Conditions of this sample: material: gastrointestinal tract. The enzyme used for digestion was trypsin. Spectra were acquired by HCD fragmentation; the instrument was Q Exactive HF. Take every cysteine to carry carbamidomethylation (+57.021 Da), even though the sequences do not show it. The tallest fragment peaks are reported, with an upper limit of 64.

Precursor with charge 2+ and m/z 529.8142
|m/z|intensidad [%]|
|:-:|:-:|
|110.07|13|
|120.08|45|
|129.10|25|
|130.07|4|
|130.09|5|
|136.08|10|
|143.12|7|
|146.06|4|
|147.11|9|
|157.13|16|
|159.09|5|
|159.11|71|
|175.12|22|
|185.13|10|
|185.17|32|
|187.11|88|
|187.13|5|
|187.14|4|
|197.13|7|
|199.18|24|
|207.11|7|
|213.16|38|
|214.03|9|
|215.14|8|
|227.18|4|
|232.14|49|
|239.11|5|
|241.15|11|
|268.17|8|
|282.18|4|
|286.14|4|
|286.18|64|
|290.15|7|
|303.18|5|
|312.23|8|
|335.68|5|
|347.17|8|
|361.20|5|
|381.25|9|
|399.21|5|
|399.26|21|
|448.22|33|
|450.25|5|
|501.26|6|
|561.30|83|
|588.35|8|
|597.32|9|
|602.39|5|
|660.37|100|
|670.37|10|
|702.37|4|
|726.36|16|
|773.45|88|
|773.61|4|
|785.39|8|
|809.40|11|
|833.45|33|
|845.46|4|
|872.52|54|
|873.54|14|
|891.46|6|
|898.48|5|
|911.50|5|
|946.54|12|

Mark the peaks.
{"175.12": "y1", "232.14": "y2", "347.17": "y3", "448.22": "y4", "561.30": "y5", "660.37": "y6", "773.45": "y7", "872.52": "y8", "187.11": "b2", "286.18": "b3", "399.26": "b4", "268.17": "b3-H2O", "381.25": "b4-H2O", "159.11": "a2", "185.17": "int. VL-CO", "197.13": "int. LT-H2O", "213.16": "int. VL", "215.14": "int. LT", "312.23": "int. VVL"}

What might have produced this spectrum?
* SVVLVLTDGR (0.99)

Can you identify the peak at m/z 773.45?
Identity of m/z 773.45: y7 - the last 7 residues (LVLTDGR), charge 1+.

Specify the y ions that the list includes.
y1, y2, y3, y4, y5, y6, y7 and y8.